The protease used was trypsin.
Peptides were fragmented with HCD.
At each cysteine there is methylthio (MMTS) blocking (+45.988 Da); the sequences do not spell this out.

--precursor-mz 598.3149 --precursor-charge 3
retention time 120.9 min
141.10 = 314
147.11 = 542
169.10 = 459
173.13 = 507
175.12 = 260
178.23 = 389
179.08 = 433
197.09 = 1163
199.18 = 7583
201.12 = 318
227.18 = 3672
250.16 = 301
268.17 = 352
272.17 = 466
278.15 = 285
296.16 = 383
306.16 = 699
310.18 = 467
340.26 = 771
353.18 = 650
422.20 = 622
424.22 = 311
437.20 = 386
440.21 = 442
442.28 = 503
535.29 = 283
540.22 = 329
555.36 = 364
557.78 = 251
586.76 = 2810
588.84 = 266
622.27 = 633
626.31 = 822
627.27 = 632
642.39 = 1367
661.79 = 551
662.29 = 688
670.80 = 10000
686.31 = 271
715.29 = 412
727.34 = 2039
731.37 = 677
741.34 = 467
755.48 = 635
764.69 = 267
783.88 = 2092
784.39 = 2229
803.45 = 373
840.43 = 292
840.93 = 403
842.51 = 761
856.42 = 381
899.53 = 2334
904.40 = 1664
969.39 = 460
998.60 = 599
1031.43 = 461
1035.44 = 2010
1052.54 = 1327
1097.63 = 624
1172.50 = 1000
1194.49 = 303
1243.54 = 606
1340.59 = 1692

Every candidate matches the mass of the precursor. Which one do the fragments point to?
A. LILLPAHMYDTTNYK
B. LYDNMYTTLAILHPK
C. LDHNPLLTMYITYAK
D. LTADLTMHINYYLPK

It is A, LILLPAHMYDTTNYK. Count the b and y ions that match: 18 for A, 2 for B, 3 for C and 2 for D.

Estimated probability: 99%
Explained peaks:
  147.11 y1
  310.18 y2
  424.22 y3
  626.31 y5
  741.34 y6
  904.40 y7
  1035.44 y8
  1172.50 y9
  586.76 y9^2
  1243.54 y10
  622.27 y10^2
  1340.59 y11
  670.80 y11^2
  727.34 y12^2
  783.88 y13^2
  840.43 y14^2
  227.18 b2
  340.26 b3
  661.79 y11-H2O^2
  662.29 y11-NH3^2
  199.18 a2
  141.10 int PA-CO
  169.10 int PA
  306.16 int PAH
  437.20 int PAHM
  715.29 int PAHMYD
  784.39 y13^2 13C
  840.93 y14^2 13C